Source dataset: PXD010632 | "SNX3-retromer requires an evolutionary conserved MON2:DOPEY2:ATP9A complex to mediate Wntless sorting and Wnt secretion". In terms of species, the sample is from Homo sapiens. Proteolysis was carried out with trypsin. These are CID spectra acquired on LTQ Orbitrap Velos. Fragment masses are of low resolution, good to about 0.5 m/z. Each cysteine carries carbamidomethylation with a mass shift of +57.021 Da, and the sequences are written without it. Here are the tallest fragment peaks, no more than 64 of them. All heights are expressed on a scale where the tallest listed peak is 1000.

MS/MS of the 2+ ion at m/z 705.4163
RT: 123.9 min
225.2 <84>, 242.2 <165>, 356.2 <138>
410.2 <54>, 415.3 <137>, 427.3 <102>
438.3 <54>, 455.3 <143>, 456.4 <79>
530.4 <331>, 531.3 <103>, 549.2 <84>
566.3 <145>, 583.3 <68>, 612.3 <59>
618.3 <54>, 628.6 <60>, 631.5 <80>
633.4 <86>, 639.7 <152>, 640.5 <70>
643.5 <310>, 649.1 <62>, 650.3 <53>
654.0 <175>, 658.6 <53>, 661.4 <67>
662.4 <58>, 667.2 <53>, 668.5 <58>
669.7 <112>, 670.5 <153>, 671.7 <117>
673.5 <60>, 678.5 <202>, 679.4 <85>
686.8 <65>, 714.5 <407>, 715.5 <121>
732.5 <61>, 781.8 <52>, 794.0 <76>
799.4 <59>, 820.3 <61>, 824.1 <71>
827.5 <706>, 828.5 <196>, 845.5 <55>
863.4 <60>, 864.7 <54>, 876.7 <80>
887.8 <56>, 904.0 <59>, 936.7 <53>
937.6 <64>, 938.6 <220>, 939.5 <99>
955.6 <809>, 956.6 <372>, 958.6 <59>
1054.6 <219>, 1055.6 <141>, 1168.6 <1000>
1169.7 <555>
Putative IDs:
- LQNVQIALDFLK[+8.0142] (prob. 99%)
Theoretical neutral mass: 1408.8169 Da | Explained intensity: 73% | Protein match: Microtubule-actin cross-linking factor 1, isoforms 1/2/3/4/5 (MACF1, Q9UPN3) | Protein positions: 136-147 | Measured neutral mass: 1408.818 Da | Residues the ladder does not order: F10-K12
Assignments:
225.2 <84> <b2-NH3>, 242.2 <165> <b2>, 356.2 <138> <b3>
410.2 <54> <none>, 415.3 <137> <y3>, 427.3 <102> <a4>
438.3 <54> <b4-NH3>, 455.3 <143> <b4>, 456.4 <79> <none>
530.4 <331> <y4>, 531.3 <103> <y4 isotope>, 549.2 <84> <none>
566.3 <145> <b5-NH3>, 583.3 <68> <b5>, 612.3 <59> <none>
618.3 <54> <none>, 628.6 <60> <none>, 631.5 <80> <none>
633.4 <86> <none>, 639.7 <152> <none>, 640.5 <70> <none>
643.5 <310> <y5>, 649.1 <62> <y11^2>, 650.3 <53> <none>
654.0 <175> <none>, 658.6 <53> <none>, 661.4 <67> <none>
662.4 <58> <none>, 667.2 <53> <none>, 668.5 <58> <a6>
669.7 <112> <none>, 670.5 <153> <none>, 671.7 <117> <none>
673.5 <60> <none>, 678.5 <202> <b6-H2O>, 679.4 <85> <b6-H2O isotope>
686.8 <65> <none>, 714.5 <407> <y6>, 715.5 <121> <y6 isotope>
732.5 <61> <none>, 781.8 <52> <none>, 794.0 <76> <none>
799.4 <59> <none>, 820.3 <61> <none>, 824.1 <71> <none>
827.5 <706> <y7>, 828.5 <196> <y7 isotope>, 845.5 <55> <none>
863.4 <60> <none>, 864.7 <54> <none>, 876.7 <80> <none>
887.8 <56> <none>, 904.0 <59> <none>, 936.7 <53> <none>
937.6 <64> <y8-H2O>, 938.6 <220> <y8-NH3>, 939.5 <99> <y8-NH3 isotope>
955.6 <809> <y8>, 956.6 <372> <y8 isotope>, 958.6 <59> <none>
1054.6 <219> <y9>, 1055.6 <141> <y9 isotope>, 1168.6 <1000> <y10>
1169.7 <555> <y10 isotope>